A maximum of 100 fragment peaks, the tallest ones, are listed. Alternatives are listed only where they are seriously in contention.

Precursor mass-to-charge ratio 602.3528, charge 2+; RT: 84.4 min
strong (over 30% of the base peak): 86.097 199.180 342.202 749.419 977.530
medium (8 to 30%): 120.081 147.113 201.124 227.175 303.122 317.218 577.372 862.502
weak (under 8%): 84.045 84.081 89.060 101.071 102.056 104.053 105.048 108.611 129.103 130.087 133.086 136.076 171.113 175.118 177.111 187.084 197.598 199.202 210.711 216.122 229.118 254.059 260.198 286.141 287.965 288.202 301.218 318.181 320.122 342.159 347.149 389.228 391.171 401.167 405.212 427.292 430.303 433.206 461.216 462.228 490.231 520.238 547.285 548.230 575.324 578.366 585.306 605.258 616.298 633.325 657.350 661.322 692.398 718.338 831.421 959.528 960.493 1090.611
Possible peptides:
- LLDIGDFIGIK [0.99]
Formula: C57H94N12O16 | Precursor mass error: -0.0 ppm | Species: Segatella baroniae | Neutral mass: 1202.691 Da | Order taken from the database: none
Peaks accounted for:
* 84.081 = imm. K-NH3
* 86.097 = imm. L/I
* 120.081 = imm. F
* 129.103 = y1-H2O
* 130.087 = y1-NH3
* 147.113 = y1
* 171.113 = int IG
* 199.180 = a2
* 201.124 = int LD-CO
* 227.175 = b2
* 229.118 = int LD
* 260.198 = y2
* 286.141 = int DIG
* 317.218 = y3
* 318.181 = int FIG
* 320.122 = int GDF
* 342.202 = b3
* 401.167 = int DIGD
* 430.303 = y4
* 433.206 = int IGDF
* 577.372 = y5
* 692.398 = y6
* 749.419 = y7
* 862.502 = y8
* 959.528 = y9-H2O
* 977.530 = y9
* 1090.611 = y10

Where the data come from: This one is from Segatella baroniae B14. Sample details: strain: B14; material: cells; medium: M2-B. Cleaved with trypsin. Acquired on Q Exactive HF with HCD.